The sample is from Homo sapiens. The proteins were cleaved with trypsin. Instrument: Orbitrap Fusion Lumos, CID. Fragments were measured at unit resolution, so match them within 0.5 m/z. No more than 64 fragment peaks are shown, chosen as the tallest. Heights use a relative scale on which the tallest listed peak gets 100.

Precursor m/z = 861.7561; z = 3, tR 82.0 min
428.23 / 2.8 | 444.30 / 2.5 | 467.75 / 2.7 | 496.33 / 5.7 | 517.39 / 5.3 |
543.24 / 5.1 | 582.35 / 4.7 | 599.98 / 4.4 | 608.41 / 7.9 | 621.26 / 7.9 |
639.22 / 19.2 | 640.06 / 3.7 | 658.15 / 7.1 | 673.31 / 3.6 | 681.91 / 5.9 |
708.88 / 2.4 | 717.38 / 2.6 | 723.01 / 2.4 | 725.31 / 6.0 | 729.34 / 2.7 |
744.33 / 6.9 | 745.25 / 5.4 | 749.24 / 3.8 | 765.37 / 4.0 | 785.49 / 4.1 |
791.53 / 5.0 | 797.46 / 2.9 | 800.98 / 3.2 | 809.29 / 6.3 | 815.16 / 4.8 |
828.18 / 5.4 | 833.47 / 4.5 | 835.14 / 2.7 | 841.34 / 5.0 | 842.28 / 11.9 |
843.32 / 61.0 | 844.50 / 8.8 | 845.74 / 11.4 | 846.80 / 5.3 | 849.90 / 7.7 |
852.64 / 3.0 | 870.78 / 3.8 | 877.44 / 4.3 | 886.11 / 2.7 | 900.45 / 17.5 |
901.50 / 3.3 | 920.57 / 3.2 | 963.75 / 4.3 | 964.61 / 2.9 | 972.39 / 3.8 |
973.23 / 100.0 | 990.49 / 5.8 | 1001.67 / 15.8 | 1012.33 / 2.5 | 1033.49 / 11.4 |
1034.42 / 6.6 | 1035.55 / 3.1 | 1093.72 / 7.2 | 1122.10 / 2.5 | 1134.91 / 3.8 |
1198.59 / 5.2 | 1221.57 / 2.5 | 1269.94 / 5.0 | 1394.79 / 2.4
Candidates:
  (tmt)-N(deam)FASVQGVSLESGSFPSYSAYR | 80%
Observed mass: 2582.246 Da
Peak assignments:
y4 496.33
y6-NH3 729.34
b5 749.24
y7 843.32
y7 isotope 844.50
y16-NH3++ 845.74
b6 877.44
y8-H2O 972.39
y8 990.49
b8 1033.49
b8 isotope 1034.42
y11 1221.57